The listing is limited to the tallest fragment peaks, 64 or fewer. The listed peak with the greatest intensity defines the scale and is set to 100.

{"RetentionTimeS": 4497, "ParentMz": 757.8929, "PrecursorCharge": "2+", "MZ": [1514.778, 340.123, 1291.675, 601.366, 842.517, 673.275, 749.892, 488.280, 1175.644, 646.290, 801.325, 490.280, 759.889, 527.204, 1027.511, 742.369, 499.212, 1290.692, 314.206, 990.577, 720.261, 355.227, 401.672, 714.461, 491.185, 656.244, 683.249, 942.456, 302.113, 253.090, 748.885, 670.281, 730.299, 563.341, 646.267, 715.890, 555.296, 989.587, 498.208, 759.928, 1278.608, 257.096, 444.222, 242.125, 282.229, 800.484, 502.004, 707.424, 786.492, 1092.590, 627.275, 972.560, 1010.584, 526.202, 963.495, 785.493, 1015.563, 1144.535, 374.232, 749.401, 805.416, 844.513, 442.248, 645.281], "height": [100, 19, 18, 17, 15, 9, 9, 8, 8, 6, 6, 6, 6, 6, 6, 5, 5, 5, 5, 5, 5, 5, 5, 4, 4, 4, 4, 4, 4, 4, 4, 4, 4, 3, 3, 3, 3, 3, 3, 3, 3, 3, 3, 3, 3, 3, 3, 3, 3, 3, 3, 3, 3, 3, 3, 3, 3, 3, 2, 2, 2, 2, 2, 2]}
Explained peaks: y3 = 374.232; y4 = 488.280; y5 = 601.366; y6 = 714.461; y7 = 785.493; y8 = 842.517; y9 = 989.587; y10 = 1175.644; y11 = 1290.692; b3 = 340.123; b4 = 526.202; b5 = 673.275; b6 = 730.299; b7 = 801.325; b9 = 1027.511; y9-NH3 = 972.560; a4 = 498.208; a5 = 645.281; precursor-H2O²⁺ = 748.885; precursor = 1514.778
First choice: SHDWFGALINLNK (confidence 99%)
Elemental formula: C70H103N19O19
Intensity explained: 55%
Neutral mass: 1513.771 Da
Cleavage: one end was not made by the enzyme
Residues whose order the peaks leave open: S1-H2, L11-K13

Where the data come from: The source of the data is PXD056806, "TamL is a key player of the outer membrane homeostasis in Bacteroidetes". The sample under study is from Flavobacterium johnsoniae. Experimental condition: medium: CYE medium. Peptides were produced with trypsin as the protease. Which instrument? timsTOF Pro.